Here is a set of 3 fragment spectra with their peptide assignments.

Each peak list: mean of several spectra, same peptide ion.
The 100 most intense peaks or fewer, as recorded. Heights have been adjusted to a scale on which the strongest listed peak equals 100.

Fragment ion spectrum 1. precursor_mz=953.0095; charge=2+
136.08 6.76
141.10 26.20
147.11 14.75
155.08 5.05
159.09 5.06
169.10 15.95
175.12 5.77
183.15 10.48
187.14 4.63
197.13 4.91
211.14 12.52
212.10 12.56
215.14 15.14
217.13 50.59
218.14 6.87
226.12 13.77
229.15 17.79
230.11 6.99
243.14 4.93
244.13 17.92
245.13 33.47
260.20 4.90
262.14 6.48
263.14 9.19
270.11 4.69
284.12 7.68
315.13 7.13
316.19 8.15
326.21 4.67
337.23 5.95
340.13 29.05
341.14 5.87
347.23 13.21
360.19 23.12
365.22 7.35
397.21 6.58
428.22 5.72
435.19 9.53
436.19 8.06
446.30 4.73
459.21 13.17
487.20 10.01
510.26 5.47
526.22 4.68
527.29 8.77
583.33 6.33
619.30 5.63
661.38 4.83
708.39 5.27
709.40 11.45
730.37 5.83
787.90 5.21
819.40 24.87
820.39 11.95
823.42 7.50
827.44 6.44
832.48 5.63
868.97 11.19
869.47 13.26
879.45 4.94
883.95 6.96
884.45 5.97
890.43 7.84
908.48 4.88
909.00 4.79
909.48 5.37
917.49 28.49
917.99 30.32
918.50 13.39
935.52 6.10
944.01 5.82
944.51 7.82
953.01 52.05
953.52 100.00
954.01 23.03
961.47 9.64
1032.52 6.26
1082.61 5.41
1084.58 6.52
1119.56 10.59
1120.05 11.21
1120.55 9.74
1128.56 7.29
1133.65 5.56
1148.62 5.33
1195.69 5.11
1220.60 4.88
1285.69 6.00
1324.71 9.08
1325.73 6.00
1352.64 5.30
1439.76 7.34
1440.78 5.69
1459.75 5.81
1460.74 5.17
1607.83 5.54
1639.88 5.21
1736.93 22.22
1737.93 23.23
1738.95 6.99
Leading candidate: APPSLDELFGRFEVSIK
Assignment confidence: 0.99
Alternatives: none close
Fragment matches: a2 141.10, y1 147.11, b2 169.10, y2 260.20, y3 347.23, y4 446.30, internal PPSLD 510.26, b13++ 730.37, b8 823.42, y15++ 868.97, y15++ isotope 869.47, y16-H2O++ 908.48, y16-NH3++ 909.00, y16++ 917.49, y16++ isotope 917.99, y16++ 2nd isotope 918.50, y8 935.52, parent-H2O++ 944.01, parent-NH3++ 944.51, parent++ 953.01, parent++ isotope 953.52, parent++ 2nd isotope 954.01, y9 1082.61, y10 1195.69, y11 1324.71, y11 isotope 1325.73, y12 1439.76, y12 isotope 1440.78, b13 1459.75, b13 isotope 1460.74, y14 1639.88, y15 1736.93, y15 isotope 1737.93, y15 2nd isotope 1738.95

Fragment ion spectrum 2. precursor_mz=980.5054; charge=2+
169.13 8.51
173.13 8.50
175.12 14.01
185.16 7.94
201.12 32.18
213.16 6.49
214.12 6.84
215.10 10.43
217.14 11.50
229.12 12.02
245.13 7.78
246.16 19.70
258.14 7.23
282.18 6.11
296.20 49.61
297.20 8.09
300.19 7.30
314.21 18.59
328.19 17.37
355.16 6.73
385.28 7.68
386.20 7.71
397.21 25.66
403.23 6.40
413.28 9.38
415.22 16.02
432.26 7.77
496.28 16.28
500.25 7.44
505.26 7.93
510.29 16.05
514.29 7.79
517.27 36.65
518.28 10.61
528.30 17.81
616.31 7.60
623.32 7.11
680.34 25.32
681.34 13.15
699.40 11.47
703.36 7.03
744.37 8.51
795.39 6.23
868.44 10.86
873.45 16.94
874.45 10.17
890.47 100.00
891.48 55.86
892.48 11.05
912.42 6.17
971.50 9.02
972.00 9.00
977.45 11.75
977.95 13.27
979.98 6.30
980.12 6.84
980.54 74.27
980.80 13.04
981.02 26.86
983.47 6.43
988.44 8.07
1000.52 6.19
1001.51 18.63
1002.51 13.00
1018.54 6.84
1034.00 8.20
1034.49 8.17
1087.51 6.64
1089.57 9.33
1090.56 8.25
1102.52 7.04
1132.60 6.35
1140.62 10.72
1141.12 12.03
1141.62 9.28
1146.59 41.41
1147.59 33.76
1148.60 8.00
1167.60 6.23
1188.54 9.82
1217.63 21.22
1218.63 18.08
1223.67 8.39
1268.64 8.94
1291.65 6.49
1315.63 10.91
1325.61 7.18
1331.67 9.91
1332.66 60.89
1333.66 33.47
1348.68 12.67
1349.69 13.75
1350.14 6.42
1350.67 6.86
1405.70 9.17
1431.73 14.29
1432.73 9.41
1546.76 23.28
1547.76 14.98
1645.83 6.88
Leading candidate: DILNVHTAIN[Deamidated]HQEIWR
Assignment confidence: 0.90
Alternatives: none close
Fragment matches: y1 175.12, a2 201.12, b2 229.12, a3 314.21, y11++ 703.36, y12-NH3++ 744.37, y6 868.44, parent-H2O++ 971.50, parent-H2O++ isotope 972.00, y7 983.47, y9 1167.60, y10 1268.64, y11 1405.70

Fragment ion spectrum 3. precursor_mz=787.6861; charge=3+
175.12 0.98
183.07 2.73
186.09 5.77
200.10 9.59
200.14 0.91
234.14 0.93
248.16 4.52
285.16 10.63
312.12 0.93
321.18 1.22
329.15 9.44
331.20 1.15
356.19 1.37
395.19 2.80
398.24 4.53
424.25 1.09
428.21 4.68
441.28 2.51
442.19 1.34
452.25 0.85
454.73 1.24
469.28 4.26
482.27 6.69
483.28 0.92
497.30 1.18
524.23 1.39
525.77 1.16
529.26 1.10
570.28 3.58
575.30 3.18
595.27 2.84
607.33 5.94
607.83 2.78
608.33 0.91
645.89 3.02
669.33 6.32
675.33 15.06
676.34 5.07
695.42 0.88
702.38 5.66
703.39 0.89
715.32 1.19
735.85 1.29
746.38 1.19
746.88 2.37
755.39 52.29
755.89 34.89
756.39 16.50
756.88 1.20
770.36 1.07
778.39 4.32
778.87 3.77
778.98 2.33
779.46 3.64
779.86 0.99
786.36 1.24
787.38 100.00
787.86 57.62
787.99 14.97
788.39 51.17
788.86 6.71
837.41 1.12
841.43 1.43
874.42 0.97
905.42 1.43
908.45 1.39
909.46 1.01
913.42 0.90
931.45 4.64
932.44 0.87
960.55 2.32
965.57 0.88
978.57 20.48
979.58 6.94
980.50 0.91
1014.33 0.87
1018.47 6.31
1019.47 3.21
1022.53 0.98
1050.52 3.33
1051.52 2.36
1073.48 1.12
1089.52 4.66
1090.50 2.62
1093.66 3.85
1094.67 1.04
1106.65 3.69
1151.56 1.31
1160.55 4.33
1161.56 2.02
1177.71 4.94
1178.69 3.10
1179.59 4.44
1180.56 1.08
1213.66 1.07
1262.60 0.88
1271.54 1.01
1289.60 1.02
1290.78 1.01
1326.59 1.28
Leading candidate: AQEVTADN[Deamidated]N[Deamidated]QQAASGAQPEQSKS
Assignment confidence: 0.95
Alternatives: none close
Fragment matches: b2-NH3 183.07, b2 200.10, y2 234.14, b3-NH3 312.12, y3 321.18, b3 329.15, b4 428.21, internal PEQS 442.19, b5 529.26, internal PEQSK 570.28, y6 675.33, y6 isotope 676.34, b7 715.32, y8 874.42, y9-H2O 913.42, y9 931.45, y9 isotope 932.44, y10 1018.47, y10 isotope 1019.47, y11 1089.52, y12 1160.55, y12 isotope 1161.56

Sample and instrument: Species of origin: Escherichia coli. Fragmentation was carried out by HCD.